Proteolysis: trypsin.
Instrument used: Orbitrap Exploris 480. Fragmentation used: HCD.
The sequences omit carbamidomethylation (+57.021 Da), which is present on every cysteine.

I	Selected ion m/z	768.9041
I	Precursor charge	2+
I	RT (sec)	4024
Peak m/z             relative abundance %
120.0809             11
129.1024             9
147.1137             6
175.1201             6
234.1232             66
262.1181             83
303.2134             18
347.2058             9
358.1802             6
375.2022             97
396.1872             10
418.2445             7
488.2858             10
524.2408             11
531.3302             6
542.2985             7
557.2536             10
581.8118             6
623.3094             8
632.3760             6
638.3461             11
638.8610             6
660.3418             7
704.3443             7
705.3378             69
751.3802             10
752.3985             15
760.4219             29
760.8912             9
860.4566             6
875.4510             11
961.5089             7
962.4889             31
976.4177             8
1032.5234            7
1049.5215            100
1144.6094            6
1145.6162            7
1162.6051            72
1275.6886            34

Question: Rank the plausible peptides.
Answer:
  NFLLSSDQTIDRK [0.99]

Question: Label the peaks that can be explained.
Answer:
* 1049.5215 = y9
* 375.2022 = b3
* 262.1181 = b2
* 1162.6051 = y10
* 234.1232 = a2
* 1275.6886 = y11
* 962.4889 = y8
* 760.4219 = y6
* 303.2134 = y2
* 875.4510 = y7
* 638.3461 = y11^2
* 120.0809 = imm F
* 488.2858 = b4
* 347.2058 = a3
* 129.1024 = y1-H2O
* 418.2445 = y3
* 581.8118 = y10^2
* 147.1137 = y1
* 358.1802 = b3-NH3
* 531.3302 = y4
* 632.3760 = y5

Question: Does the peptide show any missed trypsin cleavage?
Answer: 1, located after R12.